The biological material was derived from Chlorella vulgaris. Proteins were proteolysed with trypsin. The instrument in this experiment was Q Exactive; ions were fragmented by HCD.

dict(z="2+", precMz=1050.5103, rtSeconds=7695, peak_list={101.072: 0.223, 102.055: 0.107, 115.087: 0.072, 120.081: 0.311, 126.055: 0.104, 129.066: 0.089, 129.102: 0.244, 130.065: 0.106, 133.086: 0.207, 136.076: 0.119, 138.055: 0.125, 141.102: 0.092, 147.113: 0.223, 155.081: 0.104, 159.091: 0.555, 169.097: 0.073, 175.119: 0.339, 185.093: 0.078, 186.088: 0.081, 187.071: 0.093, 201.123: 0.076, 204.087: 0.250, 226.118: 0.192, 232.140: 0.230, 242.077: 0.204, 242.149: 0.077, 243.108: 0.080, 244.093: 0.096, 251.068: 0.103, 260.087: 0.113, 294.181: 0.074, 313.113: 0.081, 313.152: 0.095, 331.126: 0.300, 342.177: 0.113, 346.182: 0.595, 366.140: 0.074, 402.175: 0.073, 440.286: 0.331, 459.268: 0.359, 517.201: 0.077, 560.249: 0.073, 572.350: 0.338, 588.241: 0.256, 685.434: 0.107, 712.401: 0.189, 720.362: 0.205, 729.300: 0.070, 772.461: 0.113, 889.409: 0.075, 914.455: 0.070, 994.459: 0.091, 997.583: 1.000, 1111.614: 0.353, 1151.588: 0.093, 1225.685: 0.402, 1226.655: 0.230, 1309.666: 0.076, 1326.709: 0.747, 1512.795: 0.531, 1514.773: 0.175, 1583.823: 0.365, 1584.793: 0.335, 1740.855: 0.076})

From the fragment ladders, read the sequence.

The precursor sits at m/z 1050.5103 with charge 2+, so the neutral mass is 2099.006 Da.

The y ions, taken from the C-terminus, build up from water plus a proton (19.018):
y1 175.119: +156.101 = R
y2 232.140: +57.021 = G
y3 346.182: +114.042 = N
y4 459.268: +113.086 = L/I
y5 572.350: +113.082 = L/I
y6 685.434: +113.084 = L/I
y7 772.461: +87.027 = S
y9 997.583: +225.122 = tentatively P + Q, order unknown
y10 1111.614: +114.031 = N
y12 1326.709: +215.095 = tentatively N + T, or Q + S, order unknown
y13 1512.795: +186.086 = W
y14 1583.823: +71.028 = A
Going from the last y ion to the whole peptide (MH+): 516.19 = a stretch of undetermined residues

b series from the N-terminal end, starting value H+ (1.007):
b(n) 260.087: +259.080 = tentatively C(+57.02) + V, or M + Q, order unknown
b(n) 331.126: +71.039 = A
b(n) 517.201: +186.075 = W
b(n) 588.241: +71.040 = A

These steps get as far as <259.080>AWAW<215.095>N<225.122>SLLLNGR, leaving the gaps open. Read L as L or I.

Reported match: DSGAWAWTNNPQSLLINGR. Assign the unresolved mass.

DSG weighs 259.080, for the gap of 259.080.
TN weighs 215.091, for the gap of 215.095.
PQ weighs 225.111, for the gap of 225.122.
Peptide mass: 2099.018 Da (calculated).

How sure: good, 90%
What each peak is: y9 997.583 | y12 1326.709 | y3 346.182 | imm W 159.091 | y13 1512.795 | y14 1583.823 | y4 459.268 | y10 1111.614 | y1 175.119 | y5 572.350 | b4 331.126 | b6 588.241 | y2 232.140 | imm Q 101.072 | b3-H2O 242.077 | internal-PQ 226.118 | b3 260.087 | y7 772.461 | y6 685.434 | internal-PQS 313.152 | internal-GA 129.066 | b4-H2O 313.113 | b5 517.201 | y12-NH3 1309.666 | internal-SL 201.123 | a6 560.249 | internal-WTN 402.175